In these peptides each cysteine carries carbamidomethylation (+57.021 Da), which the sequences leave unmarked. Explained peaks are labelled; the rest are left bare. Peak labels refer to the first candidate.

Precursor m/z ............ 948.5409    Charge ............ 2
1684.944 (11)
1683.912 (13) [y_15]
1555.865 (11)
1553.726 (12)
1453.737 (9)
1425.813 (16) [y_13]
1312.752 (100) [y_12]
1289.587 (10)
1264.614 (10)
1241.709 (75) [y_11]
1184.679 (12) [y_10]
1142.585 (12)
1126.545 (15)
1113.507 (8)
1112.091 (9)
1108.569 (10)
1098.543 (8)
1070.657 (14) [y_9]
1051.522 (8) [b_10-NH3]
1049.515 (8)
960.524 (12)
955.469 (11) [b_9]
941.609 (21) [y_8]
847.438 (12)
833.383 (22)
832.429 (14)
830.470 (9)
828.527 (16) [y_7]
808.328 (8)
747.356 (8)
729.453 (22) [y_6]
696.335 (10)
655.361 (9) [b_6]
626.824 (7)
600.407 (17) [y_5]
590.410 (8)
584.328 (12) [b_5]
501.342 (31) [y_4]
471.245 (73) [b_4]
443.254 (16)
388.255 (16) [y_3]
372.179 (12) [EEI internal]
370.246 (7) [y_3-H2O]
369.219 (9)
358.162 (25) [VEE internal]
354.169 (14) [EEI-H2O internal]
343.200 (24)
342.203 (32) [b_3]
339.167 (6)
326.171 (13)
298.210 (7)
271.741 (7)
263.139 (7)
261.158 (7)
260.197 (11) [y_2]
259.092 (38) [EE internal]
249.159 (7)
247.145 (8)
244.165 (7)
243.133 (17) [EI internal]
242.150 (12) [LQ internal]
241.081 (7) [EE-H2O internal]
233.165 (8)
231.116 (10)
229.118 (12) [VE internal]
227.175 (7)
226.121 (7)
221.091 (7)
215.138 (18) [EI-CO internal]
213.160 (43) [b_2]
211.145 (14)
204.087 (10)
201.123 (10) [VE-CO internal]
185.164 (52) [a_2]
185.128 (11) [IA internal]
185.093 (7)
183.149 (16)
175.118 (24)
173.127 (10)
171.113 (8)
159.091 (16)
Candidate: LVEEIAGNELVEVLQIK
Match confidence: 99%
Calculated mass: 1895.0615 Da
Share of listed intensity explained: 61%
Backbone bonds with an ion: 14 of 16
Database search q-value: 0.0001
Precursor neutral mass: 1895.067 Da

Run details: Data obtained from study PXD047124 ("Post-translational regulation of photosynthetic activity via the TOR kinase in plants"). Sampled organism(s): Nicotiana benthamiana. The sample: material: leaf; treatment: biotin labelling; time: 2 h; extract: streptavidin enrichment of biotinylated proteins. The proteins underwent trypsin digestion. Instrument: Q Exactive (fragmentation by HCD).